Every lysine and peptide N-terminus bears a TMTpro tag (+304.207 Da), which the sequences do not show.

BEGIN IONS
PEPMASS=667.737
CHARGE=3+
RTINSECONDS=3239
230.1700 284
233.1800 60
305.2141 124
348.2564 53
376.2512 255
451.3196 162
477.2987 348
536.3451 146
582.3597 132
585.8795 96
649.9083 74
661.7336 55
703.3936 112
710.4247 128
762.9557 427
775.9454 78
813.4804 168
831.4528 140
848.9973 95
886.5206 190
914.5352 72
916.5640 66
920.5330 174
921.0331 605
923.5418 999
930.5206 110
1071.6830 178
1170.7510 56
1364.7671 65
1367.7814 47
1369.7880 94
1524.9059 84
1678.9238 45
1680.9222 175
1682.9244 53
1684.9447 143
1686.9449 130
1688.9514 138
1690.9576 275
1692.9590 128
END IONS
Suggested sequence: ATPEQVGKMK, 0.99
Organism: Homo sapiens
Neutral mass: 2000.189 Da
Order not shown by the fragments: P3-E4, G7-K8
Identified fragments:
  305.2141 cleaved tag
  348.2564 a1
  376.2512 b1
  451.3196 y1
  477.2987 b2
  536.3451 y4 2+
  582.3597 y2
  585.8795 y5 2+
  649.9083 y6 2+
  661.7336 precursor-H2O 3+
  703.3936 b4
  710.4247 b8 2+
  762.9557 y8 2+
  775.9454 b9 2+
  813.4804 y9 2+
  831.4528 b5
  930.5206 b6
  1071.6830 y4
  1170.7510 y5
  1524.9059 y8

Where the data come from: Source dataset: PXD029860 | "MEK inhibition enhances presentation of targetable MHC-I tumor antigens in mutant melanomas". Organism(s): Homo sapiens. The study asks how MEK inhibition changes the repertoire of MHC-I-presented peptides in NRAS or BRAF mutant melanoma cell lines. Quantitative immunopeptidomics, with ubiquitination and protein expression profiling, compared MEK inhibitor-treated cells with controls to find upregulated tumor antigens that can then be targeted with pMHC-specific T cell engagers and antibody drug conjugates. MHC-I peptide immunoprecipitation from melanoma cell lines treated with MEK inhibitors (binimetinib or trametinib), multiplexed quantitative LC-MS/MS on Orbitrap Q Exactive HF-X or Orbitrap Exploris 480. The sample: strain: SK-MEL-28; material: melanoma cells. The proteins had been digested by trypsin. MS2 spectra: HCD, acquired on Orbitrap Exploris 480.